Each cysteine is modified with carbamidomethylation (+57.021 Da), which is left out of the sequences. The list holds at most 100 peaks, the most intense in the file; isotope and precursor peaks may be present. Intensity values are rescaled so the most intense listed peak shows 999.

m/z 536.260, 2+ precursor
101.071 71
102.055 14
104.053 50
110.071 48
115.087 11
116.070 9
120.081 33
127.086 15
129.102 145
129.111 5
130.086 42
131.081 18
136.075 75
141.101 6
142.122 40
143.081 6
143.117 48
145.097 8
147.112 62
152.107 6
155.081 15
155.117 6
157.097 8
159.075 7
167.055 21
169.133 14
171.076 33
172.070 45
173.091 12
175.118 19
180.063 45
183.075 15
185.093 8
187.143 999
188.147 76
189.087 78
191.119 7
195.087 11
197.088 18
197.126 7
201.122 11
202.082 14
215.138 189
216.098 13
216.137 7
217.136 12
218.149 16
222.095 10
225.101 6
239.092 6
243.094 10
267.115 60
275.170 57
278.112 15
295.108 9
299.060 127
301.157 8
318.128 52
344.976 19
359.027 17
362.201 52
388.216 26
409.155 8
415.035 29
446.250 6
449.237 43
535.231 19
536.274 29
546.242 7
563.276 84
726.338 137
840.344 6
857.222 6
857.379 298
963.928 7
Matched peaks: a2+ = 187.143; y8+ = 857.379; b2+ = 215.138; y1-H2O+ = 129.102; y7+ = 726.338; y6+ = 563.276; a2+ M+1 = 188.147; Y immonium = 136.075; y1+ = 147.112; MY-CO internal = 267.115; y3+ = 275.170; y4+ = 362.201; M immonium = 104.053; y5+ = 449.237; y1-NH3+ = 130.086; y2+ = 218.149; YN internal = 278.112; NS internal = 202.082; SGA internal = 216.098; y2-NH3+ = 201.122; MY internal = 295.108; MYN internal = 409.155; b2-H2O+ = 197.126; y8-NH3+ = 840.344
Peptide: TIMYNSSGAK (0.99)
PTMs: none
Chemical formula: C45H74N12O16S
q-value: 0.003
From protein: Vacuolar protein sorting-associated protein 1 (DASC09_013730, A0AAV5QIS5)

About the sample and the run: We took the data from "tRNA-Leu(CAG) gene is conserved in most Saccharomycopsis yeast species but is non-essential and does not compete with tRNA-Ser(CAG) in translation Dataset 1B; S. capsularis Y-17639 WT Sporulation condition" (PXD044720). Source organism: Saccharomycopsis capsularis. Recorded for this sample: strain: Y-17639; genotype: wild type; material: cells; medium: YM agar; time: 24 days; condition: sporulation. Enzyme: trypsin. Note that the instrument was Q Exactive. These are deconvoluted peaks, so an ion of higher charge, the precursor included, can appear at its 1+ m/z.